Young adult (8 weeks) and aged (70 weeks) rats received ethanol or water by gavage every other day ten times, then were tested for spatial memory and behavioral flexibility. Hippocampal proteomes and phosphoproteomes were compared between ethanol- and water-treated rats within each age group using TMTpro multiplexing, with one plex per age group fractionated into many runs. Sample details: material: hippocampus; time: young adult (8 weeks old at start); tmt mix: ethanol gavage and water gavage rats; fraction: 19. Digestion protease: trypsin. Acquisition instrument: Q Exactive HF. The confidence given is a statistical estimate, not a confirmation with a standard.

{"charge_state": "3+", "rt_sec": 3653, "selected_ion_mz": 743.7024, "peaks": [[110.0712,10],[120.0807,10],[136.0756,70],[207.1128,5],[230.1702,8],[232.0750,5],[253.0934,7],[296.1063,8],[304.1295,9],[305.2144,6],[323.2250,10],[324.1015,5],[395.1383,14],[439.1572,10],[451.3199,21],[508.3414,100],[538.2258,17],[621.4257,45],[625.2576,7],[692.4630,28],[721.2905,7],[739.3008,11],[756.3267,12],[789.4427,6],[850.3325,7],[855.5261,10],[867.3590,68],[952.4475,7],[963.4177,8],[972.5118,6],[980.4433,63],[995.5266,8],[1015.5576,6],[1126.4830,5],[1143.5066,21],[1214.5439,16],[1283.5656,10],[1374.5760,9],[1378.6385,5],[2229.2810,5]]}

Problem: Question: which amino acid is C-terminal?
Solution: That is lysine (K).

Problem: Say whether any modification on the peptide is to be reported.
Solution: Yes. To report: carbamidomethylation on C12 and a TMTpro tag on K17.

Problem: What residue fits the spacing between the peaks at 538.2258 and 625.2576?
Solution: gap=87.0318; residue=serine (S); residue mass=87.0320

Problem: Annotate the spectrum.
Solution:
| m/z | ion |
|---|---|
| 451.3199 | y1 +K(+304.21) |
| 508.3414 | y2 +G |
| 621.4257 | y3 +I |
| 692.4630 | y4 +A |
| 855.5261 | y5 +Y |
| 1015.5576 | y6 +C(+57.02) |
| 253.0934 | b2 +DH |
| 439.1572 | b4 +AD |
| 538.2258 | b5 +V |
| 625.2576 | b6 +S |
| 739.3008 | b7 +N |
| 867.3590 | b8 +Q |
| 980.4433 | b9 +L |
| 1143.5066 | b10 +Y |
| 1214.5439 | b11 +A |
| 1374.5760 | b12 +C(+57.02) |
| 304.1295 | b6-H2O++ |
| 721.2905 | b7-H2O |
| 850.3325 | b8-NH3 |
| 963.4177 | b9-NH3 |
| 1126.4830 | b10-NH3 |
| 952.4475 | a9 |
| 232.0750 | int(AC(+57.02)) |
| 296.1063 | int(C(+57.02)Y-CO) |
| 324.1015 | int(C(+57.02)Y) |
| 395.1383 | int(YAC(+57.02)) |
| 110.0712 | imm H |
| 136.0756 | imm Y |
| 305.2144 | tag ion |

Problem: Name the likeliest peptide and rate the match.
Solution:
- DHADVSNQLYAC(+57.02)YAIGK(+304.21), secure, 99%